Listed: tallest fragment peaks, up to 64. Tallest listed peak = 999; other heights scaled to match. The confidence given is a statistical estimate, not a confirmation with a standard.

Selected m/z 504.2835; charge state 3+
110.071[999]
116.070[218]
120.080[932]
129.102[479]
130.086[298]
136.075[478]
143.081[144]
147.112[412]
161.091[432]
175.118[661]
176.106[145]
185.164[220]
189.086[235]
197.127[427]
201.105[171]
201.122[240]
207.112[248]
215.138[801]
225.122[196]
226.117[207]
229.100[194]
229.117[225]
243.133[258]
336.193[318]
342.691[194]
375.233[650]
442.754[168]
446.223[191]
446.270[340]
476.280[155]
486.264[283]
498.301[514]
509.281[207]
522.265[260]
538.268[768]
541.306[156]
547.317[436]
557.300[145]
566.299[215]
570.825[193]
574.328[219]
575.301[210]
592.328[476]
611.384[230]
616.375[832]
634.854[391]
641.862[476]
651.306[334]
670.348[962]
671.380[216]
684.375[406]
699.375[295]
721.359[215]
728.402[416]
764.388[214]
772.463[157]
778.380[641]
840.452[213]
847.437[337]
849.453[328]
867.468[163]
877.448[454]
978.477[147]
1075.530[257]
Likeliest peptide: ELQRPDGVLQSLR
Assignment confidence: 0.99
Could also be: none in contention
Formula: C64H111N21O21
Theoretical neutral mass: 1509.8263 Da
Error: +1.5 ppm
Explained intensity: 27%
Cleavages seen: 6 of 12
Precursor neutral mass: 1509.829 Da
Explained peaks:
175.118	y1+ +R
375.233	y3+ +SL
616.375	y5+ +LQ
772.463	y7+ +GV
570.825	y10++ +RPD
634.854	y11++ +Q
243.133	b2+ +EL
486.264	y4-NH3+
225.122	b2-H2O+
509.281	b4-H2O+
721.359	b6-H2O+
778.380	b7-H2O+
877.448	b8-H2O+
215.138	a2+

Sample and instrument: The sample was obtained from Sparus aurata. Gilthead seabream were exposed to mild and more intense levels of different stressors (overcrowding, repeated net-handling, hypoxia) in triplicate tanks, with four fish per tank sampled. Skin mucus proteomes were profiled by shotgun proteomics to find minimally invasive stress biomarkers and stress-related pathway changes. Sample details: material: skin mucus; treatment: hypoxia. Protein cleavage by trypsin. Spectra were acquired on Q Exactive.